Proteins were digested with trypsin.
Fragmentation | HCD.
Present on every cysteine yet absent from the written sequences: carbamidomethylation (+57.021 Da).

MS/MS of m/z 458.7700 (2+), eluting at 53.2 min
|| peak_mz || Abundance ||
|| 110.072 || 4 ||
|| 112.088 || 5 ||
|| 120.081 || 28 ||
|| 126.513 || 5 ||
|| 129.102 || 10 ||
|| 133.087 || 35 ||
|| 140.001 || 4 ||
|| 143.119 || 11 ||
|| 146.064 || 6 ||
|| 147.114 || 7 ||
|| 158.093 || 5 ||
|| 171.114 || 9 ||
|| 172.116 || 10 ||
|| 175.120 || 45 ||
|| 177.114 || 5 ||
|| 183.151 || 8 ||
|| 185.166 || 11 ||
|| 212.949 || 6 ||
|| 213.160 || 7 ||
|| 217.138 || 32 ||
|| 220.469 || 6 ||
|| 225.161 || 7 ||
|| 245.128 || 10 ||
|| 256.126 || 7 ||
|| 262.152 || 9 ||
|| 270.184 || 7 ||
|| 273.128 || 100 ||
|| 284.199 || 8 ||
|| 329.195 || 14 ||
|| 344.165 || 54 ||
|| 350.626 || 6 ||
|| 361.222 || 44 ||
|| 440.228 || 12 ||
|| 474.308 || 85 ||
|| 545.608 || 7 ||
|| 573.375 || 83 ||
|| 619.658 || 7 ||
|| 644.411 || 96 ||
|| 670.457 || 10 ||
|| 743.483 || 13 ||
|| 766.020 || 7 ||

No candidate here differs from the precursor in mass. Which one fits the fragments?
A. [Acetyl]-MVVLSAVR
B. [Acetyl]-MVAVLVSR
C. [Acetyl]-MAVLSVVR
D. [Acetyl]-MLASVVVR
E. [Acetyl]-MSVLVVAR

B fits best. In terms of matched b and y ions, the counts are 4 for A, 9 for B, 4 for C, 2 for D and 2 for E.

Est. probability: 0.99
Ion assignments:
y1 175.120
y2 262.152
y3 361.222
y4 474.308
y5 573.375
y6 644.411
y7 743.483
b2 273.128
b3 344.165
y1-NH3 158.093
a1 146.064
internal VA-CO 143.119
internal VA 171.114
internal VL-CO 185.166
internal VL 213.160
internal VAV 270.184
internal AVL 284.199
Imm-R-NH3 112.088